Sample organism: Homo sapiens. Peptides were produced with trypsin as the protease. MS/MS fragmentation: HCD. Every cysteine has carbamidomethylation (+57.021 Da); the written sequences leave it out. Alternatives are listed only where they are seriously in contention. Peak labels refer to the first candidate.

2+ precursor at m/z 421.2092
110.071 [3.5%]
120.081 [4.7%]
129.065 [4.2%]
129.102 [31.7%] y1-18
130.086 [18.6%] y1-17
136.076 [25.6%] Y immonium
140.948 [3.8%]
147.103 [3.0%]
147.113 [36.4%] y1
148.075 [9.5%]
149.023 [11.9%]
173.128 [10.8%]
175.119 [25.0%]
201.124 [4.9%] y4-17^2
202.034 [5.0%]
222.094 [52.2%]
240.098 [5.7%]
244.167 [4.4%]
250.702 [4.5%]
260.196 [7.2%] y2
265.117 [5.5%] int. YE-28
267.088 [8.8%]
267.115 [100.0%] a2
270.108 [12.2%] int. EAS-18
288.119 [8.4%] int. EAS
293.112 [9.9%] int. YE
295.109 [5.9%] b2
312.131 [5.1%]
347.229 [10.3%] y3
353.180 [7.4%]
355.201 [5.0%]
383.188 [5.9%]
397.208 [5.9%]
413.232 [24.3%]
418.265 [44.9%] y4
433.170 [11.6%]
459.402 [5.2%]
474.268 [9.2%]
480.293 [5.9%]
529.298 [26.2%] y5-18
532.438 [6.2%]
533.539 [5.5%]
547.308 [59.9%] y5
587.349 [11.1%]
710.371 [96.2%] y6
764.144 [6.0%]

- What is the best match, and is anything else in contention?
  1. MYEASIK: confident, 99%

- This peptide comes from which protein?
  AT-rich interactive domain-containing protein 4B (ARID4B, Q4LE39), residues 587 to 593.

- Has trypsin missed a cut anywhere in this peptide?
  No.

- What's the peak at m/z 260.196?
  Peak m/z 260.196 -> y2: the last 2 residues (IK), charge 1+.

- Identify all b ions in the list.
  b2.